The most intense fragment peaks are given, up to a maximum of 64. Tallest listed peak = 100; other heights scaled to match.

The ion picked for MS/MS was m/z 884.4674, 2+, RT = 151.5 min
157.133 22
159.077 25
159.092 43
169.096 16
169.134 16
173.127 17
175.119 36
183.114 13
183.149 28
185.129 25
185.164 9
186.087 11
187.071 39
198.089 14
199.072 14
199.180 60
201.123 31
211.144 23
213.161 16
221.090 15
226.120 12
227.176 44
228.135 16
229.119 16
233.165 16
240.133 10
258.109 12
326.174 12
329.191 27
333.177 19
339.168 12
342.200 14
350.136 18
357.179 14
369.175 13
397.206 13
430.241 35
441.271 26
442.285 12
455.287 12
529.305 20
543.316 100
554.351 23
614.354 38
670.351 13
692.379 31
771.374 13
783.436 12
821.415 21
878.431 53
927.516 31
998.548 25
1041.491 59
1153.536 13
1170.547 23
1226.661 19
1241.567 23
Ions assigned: a(2) (159.077) | immonium W (159.092) | b(2) (187.071) | y(3) (333.177) | b(4)-H2O (339.168) | b(4) (357.179) | int. PLGE (397.206) | y(5) (543.316) | y(6) (614.354) | y(9) (927.516) | y(10) (998.548) | b(10) (1041.491)
Shortlist:
  DALGWNLAEALAPLGEK [99%]
Modified residues: none | Calculated monoisotopic mass: 1766.9203 Da | Mass error: -0.0 ppm | Intensity explained: 31% | Backbone bonds with an ion: 8 of 16 | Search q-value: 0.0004 | Protein match: UDP-N-acetylmuramate--L-alanyl-gamma-D-glutamyl-meso-2,6-diaminoheptandioate ligase (mpl, Q1LIU4) | Taxon: Cupriavidus metallidurans | Order taken from the database: D1-A2, L3-G4, W5-L7, E9-A10, P13-L14, G15-K17

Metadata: The biological source of the sample is Cupriavidus metallidurans CH34. The sample: medium: Tris-buffered mineral salt medium with sodium gluconate. Digestion of the proteins employed trypsin. Acquisition details: instrument Orbitrap Exploris 480, fragmentation HCD.